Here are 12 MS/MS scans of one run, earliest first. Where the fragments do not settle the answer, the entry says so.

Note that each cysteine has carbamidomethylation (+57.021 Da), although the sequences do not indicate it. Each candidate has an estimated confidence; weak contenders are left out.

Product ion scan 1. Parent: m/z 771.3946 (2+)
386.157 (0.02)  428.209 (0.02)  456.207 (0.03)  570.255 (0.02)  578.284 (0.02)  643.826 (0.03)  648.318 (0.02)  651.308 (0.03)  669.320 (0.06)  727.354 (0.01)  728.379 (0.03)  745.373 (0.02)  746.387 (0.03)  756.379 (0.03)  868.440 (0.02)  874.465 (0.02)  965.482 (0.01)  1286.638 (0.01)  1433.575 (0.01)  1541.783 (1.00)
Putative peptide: SPAAENVKPAAEETK - highly likely, 90%
PTMs: none
Calculated mass: 1540.7733 Da
Bonds covered: 6 of 14
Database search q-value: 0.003
Interpreted peaks: 1541.783 = precursor; 669.320 = b7; 643.826 = y12^2+; 651.308 = b7-H2O; 456.207 = b5; 745.373 = y7; 648.318 = y6; 570.255 = b6; 1286.638 = y12; 727.354 = y7-H2O

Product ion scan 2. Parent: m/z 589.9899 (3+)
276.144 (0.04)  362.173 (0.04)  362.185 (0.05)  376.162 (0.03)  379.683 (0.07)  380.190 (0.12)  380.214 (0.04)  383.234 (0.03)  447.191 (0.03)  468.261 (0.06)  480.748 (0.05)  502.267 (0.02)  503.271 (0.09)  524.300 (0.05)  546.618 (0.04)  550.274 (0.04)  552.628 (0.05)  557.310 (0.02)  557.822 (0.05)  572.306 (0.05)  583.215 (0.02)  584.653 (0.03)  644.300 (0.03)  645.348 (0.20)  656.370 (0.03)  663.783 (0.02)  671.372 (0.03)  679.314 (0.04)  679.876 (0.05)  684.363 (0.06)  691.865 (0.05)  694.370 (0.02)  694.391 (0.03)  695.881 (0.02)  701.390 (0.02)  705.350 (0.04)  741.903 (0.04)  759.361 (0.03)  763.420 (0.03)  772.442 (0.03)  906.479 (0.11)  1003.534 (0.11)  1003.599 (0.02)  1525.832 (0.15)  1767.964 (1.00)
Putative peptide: LEHVGTKPNVFYHVK - highly likely, 85%; or another sequence or form - less likely, 15%
PTMs: none
Calculated mass: 1766.9468 Da
Bonds covered: 6 of 14
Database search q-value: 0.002
Interpreted peaks: 645.348 = y11^2+; 1525.832 = y13; 380.190 = b3; 1003.534 = y8; 906.479 = y7; 684.363 = b12-H2O^2+; 362.185 = b3-H2O; 763.420 = y13^2+; 383.234 = y3; 502.267 = y8^2+

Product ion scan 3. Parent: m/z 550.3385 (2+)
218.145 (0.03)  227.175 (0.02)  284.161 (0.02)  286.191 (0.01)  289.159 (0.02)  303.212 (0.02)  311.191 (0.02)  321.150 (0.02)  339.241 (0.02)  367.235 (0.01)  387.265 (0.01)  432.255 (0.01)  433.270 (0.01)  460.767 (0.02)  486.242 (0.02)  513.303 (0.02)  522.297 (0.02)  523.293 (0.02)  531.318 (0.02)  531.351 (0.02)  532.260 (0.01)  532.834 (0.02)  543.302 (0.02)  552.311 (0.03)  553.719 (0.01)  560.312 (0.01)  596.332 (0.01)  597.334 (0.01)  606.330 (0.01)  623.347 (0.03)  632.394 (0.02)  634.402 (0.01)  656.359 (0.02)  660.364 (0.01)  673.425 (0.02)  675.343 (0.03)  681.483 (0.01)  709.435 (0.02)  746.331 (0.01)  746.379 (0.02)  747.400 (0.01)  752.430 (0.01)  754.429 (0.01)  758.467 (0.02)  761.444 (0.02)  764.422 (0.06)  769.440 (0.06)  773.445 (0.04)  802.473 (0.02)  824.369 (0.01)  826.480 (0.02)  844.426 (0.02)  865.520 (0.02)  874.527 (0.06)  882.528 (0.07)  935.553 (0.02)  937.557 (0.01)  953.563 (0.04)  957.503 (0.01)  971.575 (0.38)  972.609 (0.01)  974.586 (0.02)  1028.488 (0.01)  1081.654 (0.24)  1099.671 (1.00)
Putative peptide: KPLETSLLAK - almost certain, 99%
PTMs: none
Calculated mass: 1098.6649 Da
Bonds covered: 9 of 9
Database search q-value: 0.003
Interpreted peaks: 1099.671 = precursor; 971.575 = y9; 882.528 = b8; 874.527 = y8; 769.440 = b7; 953.563 = b9; 552.311 = b5-NH3; 656.359 = b6; 865.520 = b8-NH3; 935.553 = b9-H2O; 632.394 = y6; 339.241 = b3; 531.351 = y5; 761.444 = y7; 752.430 = b7-NH3

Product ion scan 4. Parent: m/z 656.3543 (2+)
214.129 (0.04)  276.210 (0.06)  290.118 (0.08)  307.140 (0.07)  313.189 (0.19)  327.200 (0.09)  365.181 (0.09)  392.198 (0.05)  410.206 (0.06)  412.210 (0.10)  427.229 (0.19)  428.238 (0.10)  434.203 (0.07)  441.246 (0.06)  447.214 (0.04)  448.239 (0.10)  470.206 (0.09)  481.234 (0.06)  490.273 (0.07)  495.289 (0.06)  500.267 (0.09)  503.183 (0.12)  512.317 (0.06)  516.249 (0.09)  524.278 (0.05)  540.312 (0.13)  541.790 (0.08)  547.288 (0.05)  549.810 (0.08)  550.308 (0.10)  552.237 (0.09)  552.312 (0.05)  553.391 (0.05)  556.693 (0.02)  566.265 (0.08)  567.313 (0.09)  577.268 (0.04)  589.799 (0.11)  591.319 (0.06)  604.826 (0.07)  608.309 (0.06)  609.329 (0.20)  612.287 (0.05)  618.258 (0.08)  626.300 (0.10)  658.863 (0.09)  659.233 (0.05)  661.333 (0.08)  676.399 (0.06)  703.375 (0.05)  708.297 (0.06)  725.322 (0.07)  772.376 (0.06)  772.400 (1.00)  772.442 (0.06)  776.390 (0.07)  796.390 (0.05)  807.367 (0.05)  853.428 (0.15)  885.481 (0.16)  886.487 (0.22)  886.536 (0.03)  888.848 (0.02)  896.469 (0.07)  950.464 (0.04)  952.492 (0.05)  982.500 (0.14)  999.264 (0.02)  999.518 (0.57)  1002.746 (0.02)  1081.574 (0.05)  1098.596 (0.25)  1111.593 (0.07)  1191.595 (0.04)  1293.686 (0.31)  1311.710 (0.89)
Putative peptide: NVVNIYGNYKK - almost certain, 99%
PTMs: none
Calculated mass: 1310.6983 Da
Bonds covered: 6 of 10
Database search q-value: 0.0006
Interpreted peaks: 772.400 = y6; 1311.710 = precursor; 999.518 = y8; 1098.596 = y9; 609.329 = y5; 313.189 = b3; 427.229 = b4; 885.481 = y7; 982.500 = y8-NH3; 540.312 = b5; 550.308 = y9^2+ iso1; 500.267 = y8^2+; 327.200 = internal-VNI; 549.810 = y9^2+; 512.317 = a5; 410.206 = b4-NH3; 1081.574 = y9-NH3; 552.312 = y4; 703.375 = b6

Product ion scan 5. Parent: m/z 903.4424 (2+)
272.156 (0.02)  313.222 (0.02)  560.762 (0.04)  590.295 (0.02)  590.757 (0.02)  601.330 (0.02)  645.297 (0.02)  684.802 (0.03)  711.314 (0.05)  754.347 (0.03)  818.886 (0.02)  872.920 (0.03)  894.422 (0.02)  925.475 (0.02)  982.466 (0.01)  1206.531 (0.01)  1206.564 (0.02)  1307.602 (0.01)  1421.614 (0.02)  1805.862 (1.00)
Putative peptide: GITINTSHVEYETAN[+0.9840]R - about even, 40%; or another sequence or form - about even, 60%
Interpreted peaks: 1805.862 = precursor; 711.314 = y12^2+; 754.347 = y6; 272.156 = b3; 894.422 = precursor-H2O^2+; 645.297 = y11-H2O^2+; 1421.614 = y12; 982.466 = y8; 1206.531 = y10; 1307.602 = y11

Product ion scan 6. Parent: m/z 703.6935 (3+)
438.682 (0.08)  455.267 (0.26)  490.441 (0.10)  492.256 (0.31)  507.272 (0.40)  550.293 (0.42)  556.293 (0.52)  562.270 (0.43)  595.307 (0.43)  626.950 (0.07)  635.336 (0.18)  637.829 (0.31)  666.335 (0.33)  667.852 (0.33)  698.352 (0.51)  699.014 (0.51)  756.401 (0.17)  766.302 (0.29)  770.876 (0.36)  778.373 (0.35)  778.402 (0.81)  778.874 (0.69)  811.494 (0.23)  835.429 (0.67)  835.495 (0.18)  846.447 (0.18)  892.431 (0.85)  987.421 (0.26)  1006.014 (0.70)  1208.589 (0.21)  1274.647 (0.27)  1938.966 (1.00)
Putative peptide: VAGVNITRN[+0.9840]SNFGGSTSAISR - more likely than not, 70%; or VAGVN[+0.9840]ITRNSNFGGSTSAISR - less likely, 5%; or VAGVNITRNSN[+0.9840]FGGSTSAISR - less likely, 5%; or another sequence or form - less likely, 20%
Interpreted peaks under the best match: 1938.966 = y19; 778.402 = y8; 835.429 = y9; 507.272 = b10^2+; 778.373 = y15^2+; 666.335 = b13^2+; 637.829 = b12^2+; 1274.647 = b12

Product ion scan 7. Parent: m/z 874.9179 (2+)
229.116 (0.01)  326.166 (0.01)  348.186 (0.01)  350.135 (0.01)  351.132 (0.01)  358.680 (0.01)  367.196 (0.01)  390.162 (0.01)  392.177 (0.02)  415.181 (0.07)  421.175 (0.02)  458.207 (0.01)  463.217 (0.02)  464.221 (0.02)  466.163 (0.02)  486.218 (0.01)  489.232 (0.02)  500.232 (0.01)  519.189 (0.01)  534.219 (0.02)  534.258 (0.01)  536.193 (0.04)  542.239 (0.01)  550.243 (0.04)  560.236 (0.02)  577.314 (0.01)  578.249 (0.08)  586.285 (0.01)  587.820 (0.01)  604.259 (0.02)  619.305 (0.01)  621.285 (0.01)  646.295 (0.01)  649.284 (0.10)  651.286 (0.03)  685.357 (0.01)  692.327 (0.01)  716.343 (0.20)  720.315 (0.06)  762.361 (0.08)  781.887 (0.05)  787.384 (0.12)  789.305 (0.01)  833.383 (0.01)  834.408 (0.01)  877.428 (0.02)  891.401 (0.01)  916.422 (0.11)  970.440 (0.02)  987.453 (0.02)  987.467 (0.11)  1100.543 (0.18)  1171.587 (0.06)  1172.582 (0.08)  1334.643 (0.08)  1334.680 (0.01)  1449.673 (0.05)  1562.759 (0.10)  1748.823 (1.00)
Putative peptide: ADIDYALAEAHT[-18.0106]TYGR - about even, 45%; or ADIDYALAEAHTT[-18.0106]YGR - about even, 45%; or another sequence or form - less likely, 10%
Interpreted peaks under the best match: 1748.823 = precursor; 716.343 = y6; 1100.543 = y10; 787.384 = y7; 987.467 = y9; 916.422 = y8; 1562.759 = y14; 649.284 = b6; 578.249 = b5; 1334.643 = y12; 762.361 = b7; 1172.582 = y11 iso1; 415.181 = b4; 1171.587 = y11; 781.887 = y14^2+; 1449.673 = y13; 463.217 = internal-IDYA; 970.440 = y9-NH3; 560.236 = b5-H2O; 350.135 = internal-DYA; 621.285 = a6; 229.116 = internal-DI; 586.285 = y11^2+

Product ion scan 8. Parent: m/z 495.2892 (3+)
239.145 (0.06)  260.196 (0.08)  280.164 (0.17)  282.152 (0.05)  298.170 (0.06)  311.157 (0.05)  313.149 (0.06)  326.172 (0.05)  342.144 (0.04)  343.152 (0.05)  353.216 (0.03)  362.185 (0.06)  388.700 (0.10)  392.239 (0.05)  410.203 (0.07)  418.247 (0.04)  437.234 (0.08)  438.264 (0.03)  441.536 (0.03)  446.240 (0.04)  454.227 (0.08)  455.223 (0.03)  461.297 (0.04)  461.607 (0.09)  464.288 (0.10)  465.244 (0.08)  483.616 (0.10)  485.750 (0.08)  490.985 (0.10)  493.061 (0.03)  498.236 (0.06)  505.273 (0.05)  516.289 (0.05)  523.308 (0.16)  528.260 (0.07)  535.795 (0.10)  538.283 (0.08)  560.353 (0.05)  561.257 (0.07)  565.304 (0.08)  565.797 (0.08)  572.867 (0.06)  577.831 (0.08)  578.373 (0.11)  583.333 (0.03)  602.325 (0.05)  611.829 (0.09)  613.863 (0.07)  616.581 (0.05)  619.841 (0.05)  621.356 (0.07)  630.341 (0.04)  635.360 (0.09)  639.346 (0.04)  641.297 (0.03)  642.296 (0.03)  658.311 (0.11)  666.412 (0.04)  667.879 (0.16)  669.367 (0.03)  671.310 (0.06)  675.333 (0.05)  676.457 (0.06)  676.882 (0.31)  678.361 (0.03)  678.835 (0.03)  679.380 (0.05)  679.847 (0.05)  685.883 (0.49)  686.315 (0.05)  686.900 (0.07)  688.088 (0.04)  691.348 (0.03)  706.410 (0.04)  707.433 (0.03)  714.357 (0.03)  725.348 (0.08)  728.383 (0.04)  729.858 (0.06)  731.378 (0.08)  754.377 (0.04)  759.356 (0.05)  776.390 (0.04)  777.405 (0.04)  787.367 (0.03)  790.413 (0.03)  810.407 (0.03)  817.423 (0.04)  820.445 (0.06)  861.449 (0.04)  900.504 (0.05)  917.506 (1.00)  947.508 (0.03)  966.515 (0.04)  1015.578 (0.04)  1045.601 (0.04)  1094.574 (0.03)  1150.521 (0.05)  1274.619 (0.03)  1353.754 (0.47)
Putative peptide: IET[-18.0106]LKPNEIGFLK - more likely than not, 80%; or IE[-18.0106]TLKPNEIGFLK - less likely, 5%
Interpreted peaks under the best match: 917.506 = y8; 685.883 = y12^2+; 1353.754 = y12-NH3; 676.882 = y12-H2O^2+; 523.308 = y9^2+; 464.288 = y4; 260.196 = y2; 454.227 = internal-PNEI; 621.356 = y11^2+; 298.170 = a3; 820.445 = y7; 326.172 = b3; 560.353 = y5-NH3; 706.410 = y6; 1045.601 = y9; 669.367 = b12^2+

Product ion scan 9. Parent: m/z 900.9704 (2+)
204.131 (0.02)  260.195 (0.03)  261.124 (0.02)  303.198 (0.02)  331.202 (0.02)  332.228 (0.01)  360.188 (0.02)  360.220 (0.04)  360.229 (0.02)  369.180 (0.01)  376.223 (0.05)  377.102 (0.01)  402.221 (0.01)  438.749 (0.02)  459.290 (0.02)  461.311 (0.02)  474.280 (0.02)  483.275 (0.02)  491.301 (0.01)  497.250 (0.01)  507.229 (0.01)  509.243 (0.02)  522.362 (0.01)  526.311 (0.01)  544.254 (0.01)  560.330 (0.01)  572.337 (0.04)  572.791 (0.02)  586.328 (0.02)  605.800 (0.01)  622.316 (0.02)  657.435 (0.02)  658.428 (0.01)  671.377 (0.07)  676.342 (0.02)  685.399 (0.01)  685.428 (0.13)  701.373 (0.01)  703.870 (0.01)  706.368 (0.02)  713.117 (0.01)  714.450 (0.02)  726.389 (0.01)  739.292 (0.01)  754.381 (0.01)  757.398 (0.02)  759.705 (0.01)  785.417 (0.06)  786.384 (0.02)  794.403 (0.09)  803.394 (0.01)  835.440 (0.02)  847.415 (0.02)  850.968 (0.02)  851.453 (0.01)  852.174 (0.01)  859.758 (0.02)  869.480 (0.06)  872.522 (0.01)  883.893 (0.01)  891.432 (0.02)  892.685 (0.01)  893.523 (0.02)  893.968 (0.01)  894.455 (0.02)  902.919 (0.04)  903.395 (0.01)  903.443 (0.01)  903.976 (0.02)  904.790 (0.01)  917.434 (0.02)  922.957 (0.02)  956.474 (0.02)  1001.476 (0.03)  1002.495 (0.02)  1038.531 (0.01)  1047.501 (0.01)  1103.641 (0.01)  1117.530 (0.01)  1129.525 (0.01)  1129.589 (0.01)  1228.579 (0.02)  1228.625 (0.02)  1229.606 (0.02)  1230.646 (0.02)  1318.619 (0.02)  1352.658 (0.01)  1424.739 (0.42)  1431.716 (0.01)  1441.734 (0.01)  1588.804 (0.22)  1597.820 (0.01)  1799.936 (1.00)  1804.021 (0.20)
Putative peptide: VIYPVLNTDNPDVGVGK at M+1 - highly likely, 90%
PTMs: none
Calculated mass: 1798.9465 Da
Bonds covered: 11 of 16
Interpreted peaks: 1424.739 = y14; 685.428 = b6; 794.403 = y15^2+; 671.377 = y7; 785.417 = y8; 376.223 = b3; 360.220 = y4; 572.337 = b5; 1001.476 = y10; 459.290 = y5; 1228.625 = y12; 657.435 = a6; 204.131 = y2; 303.198 = y3; 605.800 = y12-H2O^2+; 703.870 = y14-H2O^2+; 1129.589 = b10

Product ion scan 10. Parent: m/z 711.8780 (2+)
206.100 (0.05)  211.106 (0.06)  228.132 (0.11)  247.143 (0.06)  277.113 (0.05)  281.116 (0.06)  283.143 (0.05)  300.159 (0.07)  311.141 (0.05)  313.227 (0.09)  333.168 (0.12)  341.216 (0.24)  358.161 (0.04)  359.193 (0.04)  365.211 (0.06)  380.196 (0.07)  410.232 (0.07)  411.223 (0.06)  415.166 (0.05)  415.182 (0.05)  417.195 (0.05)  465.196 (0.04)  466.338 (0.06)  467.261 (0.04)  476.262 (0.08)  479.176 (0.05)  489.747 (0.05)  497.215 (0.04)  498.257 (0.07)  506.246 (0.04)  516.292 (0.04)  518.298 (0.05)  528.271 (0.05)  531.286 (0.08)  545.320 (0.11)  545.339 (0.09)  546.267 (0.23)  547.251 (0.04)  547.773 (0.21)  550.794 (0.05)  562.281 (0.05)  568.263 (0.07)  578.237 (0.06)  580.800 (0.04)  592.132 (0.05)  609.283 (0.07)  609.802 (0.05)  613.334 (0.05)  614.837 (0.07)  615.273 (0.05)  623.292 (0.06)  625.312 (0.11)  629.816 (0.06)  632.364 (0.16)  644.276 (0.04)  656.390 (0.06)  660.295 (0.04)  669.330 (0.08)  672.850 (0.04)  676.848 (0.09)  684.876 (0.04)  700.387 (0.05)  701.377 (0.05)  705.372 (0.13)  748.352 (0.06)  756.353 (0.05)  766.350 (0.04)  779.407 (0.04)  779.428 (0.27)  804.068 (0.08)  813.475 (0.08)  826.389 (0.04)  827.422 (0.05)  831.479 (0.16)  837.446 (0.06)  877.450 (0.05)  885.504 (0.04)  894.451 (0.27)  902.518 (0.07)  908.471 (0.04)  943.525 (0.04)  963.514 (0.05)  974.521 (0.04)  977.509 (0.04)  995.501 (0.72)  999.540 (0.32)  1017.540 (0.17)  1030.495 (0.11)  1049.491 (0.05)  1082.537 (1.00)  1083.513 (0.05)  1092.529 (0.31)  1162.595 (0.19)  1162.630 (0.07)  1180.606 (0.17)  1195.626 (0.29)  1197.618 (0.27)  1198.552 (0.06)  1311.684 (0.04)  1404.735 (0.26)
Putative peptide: LNLSTDFSLVDAK - almost certain, 99%
PTMs: none
Calculated mass: 1421.7402 Da
Bonds covered: 7 of 12
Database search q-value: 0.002
Interpreted peaks: 1082.537 = y10; 995.501 = y9; 1195.626 = y11; 894.451 = y8; 779.428 = y7; 341.216 = b3; 632.364 = y6; 545.320 = y5; 228.132 = b2; 313.227 = a3; 410.232 = b4-H2O; 498.257 = y9^2+; 211.106 = b2-NH3; 411.223 = b4-NH3; 489.747 = y9-NH3^2+; 417.195 = internal-LSTD; 977.509 = y9-H2O

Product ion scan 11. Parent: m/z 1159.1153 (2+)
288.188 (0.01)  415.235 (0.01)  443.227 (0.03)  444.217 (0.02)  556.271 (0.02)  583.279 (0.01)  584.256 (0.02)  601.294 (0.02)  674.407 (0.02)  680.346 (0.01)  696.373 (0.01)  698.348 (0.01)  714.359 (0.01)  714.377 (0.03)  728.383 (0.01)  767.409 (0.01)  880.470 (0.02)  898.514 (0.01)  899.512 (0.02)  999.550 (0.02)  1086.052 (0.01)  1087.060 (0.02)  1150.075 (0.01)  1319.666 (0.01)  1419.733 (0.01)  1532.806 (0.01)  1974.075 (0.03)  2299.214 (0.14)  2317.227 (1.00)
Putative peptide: GTANVGTIALTSNSNELSEIVVK - highly likely, 90%
PTMs: none
Calculated mass: 2316.2173 Da
Bonds covered: 8 of 22
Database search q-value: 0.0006
Interpreted peaks: 2317.227 = precursor; 443.227 = b5; 714.377 = b8; 1974.075 = y19; 999.550 = b11; 674.407 = y6; 601.294 = b7; 899.512 = y8-NH3; 1419.733 = y13; 696.373 = b8-H2O; 767.409 = b9-H2O; 583.279 = b7-H2O; 1532.806 = y14

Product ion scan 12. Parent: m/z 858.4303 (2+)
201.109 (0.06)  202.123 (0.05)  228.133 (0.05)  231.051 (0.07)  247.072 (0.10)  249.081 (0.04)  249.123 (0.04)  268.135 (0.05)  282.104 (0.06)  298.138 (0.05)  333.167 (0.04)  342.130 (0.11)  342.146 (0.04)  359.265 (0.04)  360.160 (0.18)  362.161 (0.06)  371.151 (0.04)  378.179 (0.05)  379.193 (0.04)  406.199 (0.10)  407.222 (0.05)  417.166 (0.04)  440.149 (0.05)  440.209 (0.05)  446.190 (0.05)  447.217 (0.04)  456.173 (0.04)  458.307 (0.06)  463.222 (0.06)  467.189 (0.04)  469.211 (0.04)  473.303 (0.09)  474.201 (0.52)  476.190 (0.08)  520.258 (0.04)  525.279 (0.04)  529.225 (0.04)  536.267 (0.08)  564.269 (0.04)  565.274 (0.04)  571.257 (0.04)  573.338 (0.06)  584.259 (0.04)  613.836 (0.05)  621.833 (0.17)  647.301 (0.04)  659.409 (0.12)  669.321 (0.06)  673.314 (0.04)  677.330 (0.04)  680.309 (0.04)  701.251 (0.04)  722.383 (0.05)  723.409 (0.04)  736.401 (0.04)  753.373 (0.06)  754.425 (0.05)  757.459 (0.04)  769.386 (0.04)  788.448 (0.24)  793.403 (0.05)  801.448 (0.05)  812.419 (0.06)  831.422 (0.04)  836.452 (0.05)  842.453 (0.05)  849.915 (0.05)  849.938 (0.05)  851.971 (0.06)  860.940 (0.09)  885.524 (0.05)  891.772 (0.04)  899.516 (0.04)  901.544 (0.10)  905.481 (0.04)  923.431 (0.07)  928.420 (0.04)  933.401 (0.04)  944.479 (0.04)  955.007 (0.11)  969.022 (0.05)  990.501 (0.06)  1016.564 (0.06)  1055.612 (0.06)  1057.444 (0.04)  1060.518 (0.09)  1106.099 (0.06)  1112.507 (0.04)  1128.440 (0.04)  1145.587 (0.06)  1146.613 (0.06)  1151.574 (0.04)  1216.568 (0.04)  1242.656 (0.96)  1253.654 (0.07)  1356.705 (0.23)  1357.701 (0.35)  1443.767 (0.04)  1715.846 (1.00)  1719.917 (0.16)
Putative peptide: MDINPEDIESVNVLK - almost certain, 99%
PTMs: none
Calculated mass: 1714.8448 Da
Bonds covered: 10 of 14
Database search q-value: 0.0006
Interpreted peaks: 1715.846 = precursor; 1242.656 = y11; 474.201 = b4; 1357.701 = y12 iso1; 788.448 = y7; 1356.705 = y12; 360.160 = b3; 621.833 = y11^2+; 659.409 = y6; 342.130 = internal-PED; 901.544 = y8; 247.072 = b2; 473.303 = y4; 1145.587 = y10; 1016.564 = y9; 849.915 = precursor-NH3^2+; 1057.444 = b9; 928.420 = b8; 342.146 = b3-H2O; 571.257 = b5; 359.265 = y3; 584.259 = internal-PEDIE; 456.173 = internal-NPED

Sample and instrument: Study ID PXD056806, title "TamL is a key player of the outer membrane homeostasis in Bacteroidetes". This sample is of Flavobacterium johnsoniae origin. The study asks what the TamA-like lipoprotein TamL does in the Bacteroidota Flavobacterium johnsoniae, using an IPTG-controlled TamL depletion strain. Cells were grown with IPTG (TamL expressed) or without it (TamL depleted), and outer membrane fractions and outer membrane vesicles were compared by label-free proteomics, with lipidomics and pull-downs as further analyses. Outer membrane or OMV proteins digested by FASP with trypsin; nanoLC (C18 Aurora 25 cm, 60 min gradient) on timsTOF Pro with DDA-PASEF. The sample: medium: CYE medium. Digest: trypsin. Instrument of acquisition: timsTOF Pro.